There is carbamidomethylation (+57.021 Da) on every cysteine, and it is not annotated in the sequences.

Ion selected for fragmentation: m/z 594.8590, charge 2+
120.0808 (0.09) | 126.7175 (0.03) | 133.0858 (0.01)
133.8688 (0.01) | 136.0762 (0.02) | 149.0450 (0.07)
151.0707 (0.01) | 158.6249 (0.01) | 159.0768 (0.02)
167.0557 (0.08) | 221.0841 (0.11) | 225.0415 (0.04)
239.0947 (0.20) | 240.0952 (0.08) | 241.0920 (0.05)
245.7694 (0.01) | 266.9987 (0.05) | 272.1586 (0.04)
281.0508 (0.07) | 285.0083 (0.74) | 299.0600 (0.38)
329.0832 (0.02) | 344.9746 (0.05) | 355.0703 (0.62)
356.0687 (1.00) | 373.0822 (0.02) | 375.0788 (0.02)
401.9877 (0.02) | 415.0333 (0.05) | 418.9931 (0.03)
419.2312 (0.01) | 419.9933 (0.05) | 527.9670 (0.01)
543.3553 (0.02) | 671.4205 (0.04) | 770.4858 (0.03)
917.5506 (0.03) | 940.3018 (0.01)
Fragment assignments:
mz,ion
120.0808,imm F
272.1586,b3
671.4205,y6
917.5506,y8
770.4858,y7
159.0768,b2
543.3553,y5
419.2312,b4
Best match: TGLFVQLAALR
ID confidence: 90%
Alternative assignments: none
Mods: none
Molecular formula: C55H93N15O14
Mass error: +0.7 ppm
Intensity explained: 7%
Backbone bonds with an ion: 5 of 10
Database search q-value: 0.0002
Precursor neutral mass: 1187.703 Da
Residues the ladder does not order: T1-G2, L7-R11

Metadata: Proteins were subjected to digestion with trypsin. Analysis was carried out on Orbitrap Fusion. Charge deconvolution was applied to those fragments whose charge was readable.